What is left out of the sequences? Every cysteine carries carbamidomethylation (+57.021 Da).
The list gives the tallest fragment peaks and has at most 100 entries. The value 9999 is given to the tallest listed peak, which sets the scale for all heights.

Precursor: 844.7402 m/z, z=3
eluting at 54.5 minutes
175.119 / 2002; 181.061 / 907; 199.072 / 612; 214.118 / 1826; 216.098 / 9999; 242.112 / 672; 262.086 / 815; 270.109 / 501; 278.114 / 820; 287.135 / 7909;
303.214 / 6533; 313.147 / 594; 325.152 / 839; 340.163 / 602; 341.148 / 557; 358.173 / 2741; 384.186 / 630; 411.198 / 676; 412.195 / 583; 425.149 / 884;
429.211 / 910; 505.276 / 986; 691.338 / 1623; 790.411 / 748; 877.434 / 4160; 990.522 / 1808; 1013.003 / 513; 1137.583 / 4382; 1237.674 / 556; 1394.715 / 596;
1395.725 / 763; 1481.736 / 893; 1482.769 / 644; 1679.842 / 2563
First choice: SQAAAYGGM[+15.9949]PTSGTVFISVADSDKR
How sure: 0.99
Mods: oxidation on M9
Calculated monoisotopic mass: 2531.1962 Da
Precursor mass error: +1.0 ppm
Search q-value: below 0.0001
From protein: Carbamoyl phosphate synthase large chain (carB, A0AAJ5VEA5)
Location: 945-969
Precursor neutral mass: 2531.199 Da
Order not shown by the fragments: S1-Q2, Y6-M9, P10-T11, G13-V15, A20-D21, S22-D23
Labelled peaks: 175.119 = y_1+, 199.072 = b_2-NH3+, 214.118 = internal AAA, 216.098 = b_2+, 262.086 = internal GGM[+15.9949], 270.109 = b_3-NH3+, 278.114 = internal YGG, 287.135 = b_3+, 303.214 = y_2+, 340.163 = b_4-H2O+, 341.148 = b_4-NH3+, 358.173 = b_4+, 411.198 = b_5-H2O+, 425.149 = internal YGGM[+15.9949], 429.211 = b_5+, 505.276 = y_4+, 691.338 = y_6+, 790.411 = y_7+, 877.434 = y_8+, 990.522 = y_9+, 1137.583 = y_10+, 1394.715 = y_13+, 1395.725 = y_13+ 13C, 1481.736 = y_14+, 1679.842 = y_16+

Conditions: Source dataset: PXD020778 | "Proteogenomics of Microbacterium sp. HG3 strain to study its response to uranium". Species of origin: Microbacterium sp. The sample: strain: HG3. Digestion was done with trypsin. Measurements were performed with Q Exactive HF as the instrument.